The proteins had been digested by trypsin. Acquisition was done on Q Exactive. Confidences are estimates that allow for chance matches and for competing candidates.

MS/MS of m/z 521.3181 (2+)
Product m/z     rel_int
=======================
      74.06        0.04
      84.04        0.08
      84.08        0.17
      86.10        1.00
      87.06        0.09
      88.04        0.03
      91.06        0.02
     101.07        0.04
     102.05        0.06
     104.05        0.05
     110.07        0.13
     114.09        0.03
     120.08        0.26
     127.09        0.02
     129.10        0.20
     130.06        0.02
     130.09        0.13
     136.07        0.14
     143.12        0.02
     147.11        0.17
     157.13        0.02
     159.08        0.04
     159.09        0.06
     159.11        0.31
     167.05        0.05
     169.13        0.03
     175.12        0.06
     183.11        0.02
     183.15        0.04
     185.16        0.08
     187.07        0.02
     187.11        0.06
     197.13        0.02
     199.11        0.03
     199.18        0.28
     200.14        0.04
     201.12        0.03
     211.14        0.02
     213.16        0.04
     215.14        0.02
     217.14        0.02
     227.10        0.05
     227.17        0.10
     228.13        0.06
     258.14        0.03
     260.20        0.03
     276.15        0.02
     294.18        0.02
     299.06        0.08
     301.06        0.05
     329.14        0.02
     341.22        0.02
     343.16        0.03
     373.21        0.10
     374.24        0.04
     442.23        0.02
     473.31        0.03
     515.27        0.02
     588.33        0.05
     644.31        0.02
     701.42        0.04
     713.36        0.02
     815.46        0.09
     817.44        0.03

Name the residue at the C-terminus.
K = lysine.

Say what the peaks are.
84.08 -> K-NH3 immonium, 86.10 -> L/I immonium, 87.06 -> N immonium, 88.04 -> D immonium, 129.10 -> y1-H2O, 130.09 -> y1-NH3, 147.11 -> y1, 199.18 -> a2, 200.14 -> int(LN-CO), 227.17 -> b2, 228.13 -> int(LN), 260.20 -> y2, 329.14 -> int(DVN), 341.22 -> b3, 343.16 -> int(NID), 374.24 -> y3, 442.23 -> int(NIDV), 473.31 -> y4, 588.33 -> y5, 701.42 -> y6, 815.46 -> y7

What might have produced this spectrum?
{"LLNIDVNLK": "99%"}

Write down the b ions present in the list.
b2 and b3.

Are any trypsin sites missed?
The peptide contains none.

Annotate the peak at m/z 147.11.
The annotation at m/z 147.11 is y1, which stands for the last residue (K), charge 1+.

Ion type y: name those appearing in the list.
y1, y2, y3, y4, y5, y6 and y7.